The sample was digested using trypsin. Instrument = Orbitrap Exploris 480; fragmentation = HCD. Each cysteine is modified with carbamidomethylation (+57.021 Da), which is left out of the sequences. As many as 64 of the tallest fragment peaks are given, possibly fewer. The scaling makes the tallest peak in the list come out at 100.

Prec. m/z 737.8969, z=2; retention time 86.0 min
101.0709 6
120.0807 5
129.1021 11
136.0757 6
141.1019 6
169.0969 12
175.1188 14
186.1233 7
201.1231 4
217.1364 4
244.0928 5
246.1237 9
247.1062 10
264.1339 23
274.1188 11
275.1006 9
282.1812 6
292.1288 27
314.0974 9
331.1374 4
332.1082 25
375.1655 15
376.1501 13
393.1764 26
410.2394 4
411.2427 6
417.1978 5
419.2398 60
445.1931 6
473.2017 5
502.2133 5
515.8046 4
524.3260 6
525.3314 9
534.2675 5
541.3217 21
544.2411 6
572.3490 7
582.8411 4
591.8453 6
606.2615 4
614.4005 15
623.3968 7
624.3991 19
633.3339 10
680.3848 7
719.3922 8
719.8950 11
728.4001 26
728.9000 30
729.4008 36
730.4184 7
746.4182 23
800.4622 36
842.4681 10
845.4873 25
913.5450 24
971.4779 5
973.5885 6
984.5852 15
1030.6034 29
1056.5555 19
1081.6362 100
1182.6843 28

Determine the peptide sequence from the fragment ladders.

Precursor: m/z 737.8969; charge: 2+; neutral mass: 1473.779 Da.

y ions in order from the C-terminus, measured from water plus a proton (19.018):
y1 175.1188: +156.1010 = R
y3 419.2398: +244.1210 = a gap that could be F + P, or L/I + M
y4 534.2675: +115.0277 = D
y5 633.3339: +99.0664 = V
y6 746.4182: +113.0843 = L/I
y7 845.4873: +99.0691 = V
y8 973.5885: +128.1012 = K
y9 1030.6034: +57.0149 = G
Whole peptide (MH+) minus the last y ion: 444.18 = residues left unassigned

Reading the b ions from the N-terminus, with a proton (1.007) as the start:
b(n) 332.1082: +331.1009 = residues left unassigned
b(n) 445.1931: +113.0849 = L/I
b(n) 502.2133: +57.0202 = G
b(n) 842.4681: +340.2548 = residues left unassigned
b(n) 1056.5555: +214.0874 = a gap that could be D + V
(MH+ - H2O) less the final b ion: 400.22 = residues left unassigned

The steps fix <331.1009>LGKVLVD<244.1210>R, where a mass stands for residues that they leave open. Each L may be isoleucine.

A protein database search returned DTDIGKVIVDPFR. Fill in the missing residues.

331.1009 Da is DTD, whose residues add up to 331.102.
244.1210 Da is PF, whose residues add up to 244.121.
The peptide's calculated mass is 1473.783 Da.

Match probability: 99%
Interpreted peaks:
175.1188	y1+
419.2398	y3+
534.2675	y4+
633.3339	y5+
746.4182	y6+
845.4873	y7+
973.5885	y8+
1030.6034	y9+
515.8046	y9++
572.3490	y10++
680.3848	y12++
332.1082	b3+
445.1931	b4+
502.2133	b5+
842.4681	b8+
1056.5555	b10+
314.0974	b3-H2O+
417.1978	a4+
728.9000	prec-H2O++
120.0807	immonium F
729.4008	prec-H2O++ isotope